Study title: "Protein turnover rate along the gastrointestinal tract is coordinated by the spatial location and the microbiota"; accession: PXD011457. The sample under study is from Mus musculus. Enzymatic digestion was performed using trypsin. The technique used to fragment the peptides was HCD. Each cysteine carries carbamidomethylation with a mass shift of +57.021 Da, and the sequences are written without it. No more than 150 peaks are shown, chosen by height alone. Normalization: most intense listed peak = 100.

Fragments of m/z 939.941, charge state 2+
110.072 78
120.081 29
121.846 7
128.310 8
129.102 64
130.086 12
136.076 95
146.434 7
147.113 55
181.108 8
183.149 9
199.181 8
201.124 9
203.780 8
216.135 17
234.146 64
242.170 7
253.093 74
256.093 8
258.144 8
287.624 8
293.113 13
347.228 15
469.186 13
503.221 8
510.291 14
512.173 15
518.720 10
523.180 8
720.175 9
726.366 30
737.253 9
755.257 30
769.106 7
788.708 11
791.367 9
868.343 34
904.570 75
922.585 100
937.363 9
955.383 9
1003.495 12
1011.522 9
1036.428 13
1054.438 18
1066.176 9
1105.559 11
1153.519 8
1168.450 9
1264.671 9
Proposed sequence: HDSGDQDISVVSEYISK 99%
Modifications: none | Formula: C79H123N21O32 | Calculated monoisotopic mass: 1877.8643 Da | Source protein: 5'-nucleotidase (Nt5e, Q61503) | Residues: 520-536 | Protein's organism: Mus musculus | Measured neutral mass: 1877.867 Da
Ions assigned:
110.072  Imm-H
129.102  y_1-H2O
130.086  y_1-NH3
136.076  Imm-Y
147.113  y_1
201.124  int IS
216.135  y_2-H2O
234.146  y_2
253.093  b_2
293.113  int EY
347.228  y_3
469.186  b_9-H2O++
510.291  y_4
512.173  b_5
518.720  b_10-H2O++
726.366  y_6
737.253  b_7-H2O
755.257  b_7
868.343  b_8
937.363  b_9-H2O
955.383  b_9
1036.428  b_10-H2O
1054.438  b_10
1153.519  b_11